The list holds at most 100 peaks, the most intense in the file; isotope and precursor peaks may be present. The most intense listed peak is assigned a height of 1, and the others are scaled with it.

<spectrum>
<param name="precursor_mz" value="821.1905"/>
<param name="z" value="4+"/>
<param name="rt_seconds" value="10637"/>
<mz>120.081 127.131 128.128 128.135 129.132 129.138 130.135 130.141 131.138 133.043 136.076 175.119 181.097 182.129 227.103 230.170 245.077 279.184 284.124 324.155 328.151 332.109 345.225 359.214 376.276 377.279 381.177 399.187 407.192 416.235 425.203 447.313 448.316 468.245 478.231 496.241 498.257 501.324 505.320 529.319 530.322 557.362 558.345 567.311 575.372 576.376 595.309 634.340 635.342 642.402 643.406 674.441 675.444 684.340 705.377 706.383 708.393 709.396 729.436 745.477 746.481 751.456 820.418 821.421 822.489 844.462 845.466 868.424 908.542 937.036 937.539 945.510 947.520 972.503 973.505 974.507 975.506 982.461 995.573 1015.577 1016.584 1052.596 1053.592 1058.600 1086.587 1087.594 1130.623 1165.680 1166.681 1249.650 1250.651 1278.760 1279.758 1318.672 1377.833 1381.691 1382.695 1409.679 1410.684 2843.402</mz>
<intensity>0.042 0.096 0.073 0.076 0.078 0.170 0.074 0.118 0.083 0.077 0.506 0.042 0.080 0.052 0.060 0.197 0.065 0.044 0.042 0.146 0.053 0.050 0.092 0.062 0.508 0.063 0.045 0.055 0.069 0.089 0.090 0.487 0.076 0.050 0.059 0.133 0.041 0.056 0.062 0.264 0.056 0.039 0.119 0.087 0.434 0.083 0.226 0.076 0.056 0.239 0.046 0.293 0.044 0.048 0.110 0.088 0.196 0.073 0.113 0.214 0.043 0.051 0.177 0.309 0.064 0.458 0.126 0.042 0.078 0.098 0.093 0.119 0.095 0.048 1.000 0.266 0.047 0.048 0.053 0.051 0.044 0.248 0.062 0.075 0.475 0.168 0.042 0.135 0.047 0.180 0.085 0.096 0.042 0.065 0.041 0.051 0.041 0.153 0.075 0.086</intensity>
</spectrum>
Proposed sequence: [TMT6plex]-EGILSDEIYC[Carbamidomethyl]PPETAVLLGSYAVQAK[TMT6plex] [0.99]
Modifications: a TMT 6/10/11-plex tag on the N-terminus, carbamidomethylation on C10 and a TMT 6/10/11-plex tag on K26; Theoretical neutral mass: 3280.7307 Da; Matched intensity: 80%; Bond coverage: 21 of 25; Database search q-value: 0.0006; Protein's organism: Homo sapiens
Peak identities:
376.276 y1
447.313 y2
575.372 y3
674.441 y4
745.477 y5
908.542 y6
995.573 y7
1052.596 y8
1165.680 y9
1278.760 y10
1377.833 y11
937.036 y16(2+)
359.214 b1
416.235 b2
529.319 b3
642.402 b4
729.436 b5
844.462 b6
973.505 b7
1086.587 b8
1249.650 b9
1409.679 b10
557.362 y3-H2O
558.345 y3-NH3
501.324 a3
945.510 a7
1058.600 a8
1381.691 a10
227.103 internal PE
245.077 internal DE
324.155 internal PPE
328.151 internal PET
332.109 internal SDE
399.187 internal PETA
425.203 internal PPET
496.241 internal PPETA
498.257 internal PETAV
595.309 internal PPETAV
133.043 immonium C(cam)
136.076 immonium Y
230.170 intact tag
127.131 reporter ion
128.128 reporter ion
128.135 reporter ion
129.132 reporter ion
129.138 reporter ion
130.135 reporter ion
130.141 reporter ion
131.138 reporter ion
377.279 y1 13C
448.316 y2 13C
530.322 b3 13C
576.376 y3 13C
643.406 b4 13C
675.444 y4 13C
746.481 y5 13C
845.466 b6 13C
937.539 y16(2+) 13C
974.507 b7 13C
975.506 b7 13C2
1053.592 y8 13C
1087.594 b8 13C
1166.681 y9 13C
1250.651 b9 13C
1279.758 y10 13C
1382.695 a10 13C
1410.684 b10 13C

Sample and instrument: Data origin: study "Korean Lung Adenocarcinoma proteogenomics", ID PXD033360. Sample source (organism): Homo sapiens. Sample details: material: lung tissue; clinical group: never-smoker lung adenocarcinoma without EGFR or ALK alteration; extract: tryptic peptides, high-pH reversed-phase fraction, global proteome; fraction: 15. Protease used: trypsin. Which instrument and fragmentation? Q Exactive and HCD.